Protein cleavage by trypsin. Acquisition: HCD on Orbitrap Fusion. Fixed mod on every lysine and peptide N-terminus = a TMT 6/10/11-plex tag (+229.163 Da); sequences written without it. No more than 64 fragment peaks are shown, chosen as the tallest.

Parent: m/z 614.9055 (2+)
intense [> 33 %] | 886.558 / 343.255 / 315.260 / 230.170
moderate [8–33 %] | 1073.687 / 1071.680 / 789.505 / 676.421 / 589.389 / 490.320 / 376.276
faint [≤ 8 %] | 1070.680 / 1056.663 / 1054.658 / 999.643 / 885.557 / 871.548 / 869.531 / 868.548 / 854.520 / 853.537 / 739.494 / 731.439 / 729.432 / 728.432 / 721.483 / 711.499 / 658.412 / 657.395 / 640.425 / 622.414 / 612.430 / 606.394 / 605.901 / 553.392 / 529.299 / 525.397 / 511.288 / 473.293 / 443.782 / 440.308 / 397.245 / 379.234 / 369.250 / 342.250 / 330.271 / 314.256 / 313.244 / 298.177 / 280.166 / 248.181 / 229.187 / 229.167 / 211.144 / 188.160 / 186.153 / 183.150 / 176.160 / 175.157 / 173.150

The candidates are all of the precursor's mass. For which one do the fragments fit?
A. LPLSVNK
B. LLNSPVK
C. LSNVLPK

Answer: A, LPLSVNK. Count the b and y ions that match: 13 for A, 5 for B and 5 for C.

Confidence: very strong, 99%
Fragment ions: {"376.28": "y1 +K", "490.32": "y2 +N", "589.39": "y3 +V", "676.42": "y4 +S", "789.51": "y5 +L", "886.56": "y6 +P", "443.78": "y6²⁺", "343.26": "b1 +L", "440.31": "b2 +P", "553.39": "b3 +L", "640.43": "b4 +S", "739.49": "b5 +V", "853.54": "b6 +N", "473.29": "y2-NH3", "658.41": "y4-H2O", "868.55": "y6-H2O", "869.53": "y6-NH3", "622.41": "b4-H2O", "721.48": "b5-H2O", "315.26": "a1", "525.40": "a3", "612.43": "a4", "711.50": "a5", "605.90": "parent-H2O²⁺", "606.39": "parent-NH3²⁺", "183.15": "PL-CO internal", "211.14": "PL internal", "280.17": "PLS-H2O internal", "298.18": "PLS internal", "397.25": "PLSV internal", "511.29": "PLSVN internal", "230.17": "whole tag"}